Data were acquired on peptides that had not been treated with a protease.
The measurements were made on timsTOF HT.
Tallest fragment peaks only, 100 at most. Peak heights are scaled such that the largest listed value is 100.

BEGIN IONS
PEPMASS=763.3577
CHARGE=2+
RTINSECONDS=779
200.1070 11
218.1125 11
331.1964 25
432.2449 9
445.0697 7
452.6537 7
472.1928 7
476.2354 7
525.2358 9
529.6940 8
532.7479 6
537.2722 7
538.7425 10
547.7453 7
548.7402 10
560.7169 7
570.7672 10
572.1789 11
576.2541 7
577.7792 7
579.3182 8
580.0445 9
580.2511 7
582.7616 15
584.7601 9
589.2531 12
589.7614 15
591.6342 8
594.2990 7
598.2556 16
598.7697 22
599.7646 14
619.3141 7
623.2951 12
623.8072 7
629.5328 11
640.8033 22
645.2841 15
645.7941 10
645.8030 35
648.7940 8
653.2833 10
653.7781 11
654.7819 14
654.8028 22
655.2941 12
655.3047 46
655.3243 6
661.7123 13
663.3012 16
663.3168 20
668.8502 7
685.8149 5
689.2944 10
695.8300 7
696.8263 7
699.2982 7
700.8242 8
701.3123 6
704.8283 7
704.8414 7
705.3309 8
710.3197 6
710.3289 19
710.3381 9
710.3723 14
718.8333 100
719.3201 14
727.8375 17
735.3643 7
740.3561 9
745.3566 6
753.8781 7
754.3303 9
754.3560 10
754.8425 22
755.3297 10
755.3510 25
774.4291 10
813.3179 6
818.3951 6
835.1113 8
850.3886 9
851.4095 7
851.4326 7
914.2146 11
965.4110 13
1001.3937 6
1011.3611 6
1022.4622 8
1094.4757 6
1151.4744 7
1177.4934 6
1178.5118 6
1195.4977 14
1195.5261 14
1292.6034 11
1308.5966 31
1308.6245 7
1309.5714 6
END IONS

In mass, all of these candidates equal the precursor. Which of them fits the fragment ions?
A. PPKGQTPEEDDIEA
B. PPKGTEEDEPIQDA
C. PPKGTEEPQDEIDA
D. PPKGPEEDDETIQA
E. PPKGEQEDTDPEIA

Choice D (PPKGPEEDDETIQA). b and y ions matched to peaks: 1 for A, 1 for B, 1 for C, 13 for D and 1 for E.

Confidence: firm, 99%
Peak assignments: 218.1125 (y2), 331.1964 (y3), 432.2449 (y4), 547.7453 (b10²⁺), 589.2531 (b11-H2O²⁺), 598.2556 (b11²⁺), 645.7941 (b12-H2O²⁺), 654.8028 (b12²⁺), 710.3197 (b13-NH3²⁺), 718.8333 (b13²⁺), 735.3643 (b7), 754.3560 (parent-H2O²⁺), 754.8425 (parent-NH3²⁺), 755.3510 (parent-NH3²⁺+i), 850.3886 (b8), 965.4110 (b9), 1094.4757 (b10), 1177.4934 (b11-H2O), 1195.4977 (b11), 1308.5966 (b12)